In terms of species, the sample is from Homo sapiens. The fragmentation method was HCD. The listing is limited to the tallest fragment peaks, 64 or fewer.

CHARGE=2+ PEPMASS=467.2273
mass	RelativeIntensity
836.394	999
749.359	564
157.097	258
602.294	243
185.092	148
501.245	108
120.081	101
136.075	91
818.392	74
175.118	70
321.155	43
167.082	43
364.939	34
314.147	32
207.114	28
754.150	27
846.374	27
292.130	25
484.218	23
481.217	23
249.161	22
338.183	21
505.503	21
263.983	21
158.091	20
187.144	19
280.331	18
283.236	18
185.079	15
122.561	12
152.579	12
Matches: {"PSFTYYR": "99%"}
Calculated mass: 932.4392 Da
Share of listed intensity explained: 90%
Residues the ladder does not order: none
Fragment annotation:
175.12: y1
338.18: y2
501.25: y3
602.29: y4
749.36: y5
836.39: y6
185.09: b2
158.09: y1-NH3
321.16: y2-NH3
484.22: y3-NH3
818.39: y6-H2O
167.08: b2-H2O
314.15: b3-H2O
157.10: a2
120.08: F immonium
136.08: Y immonium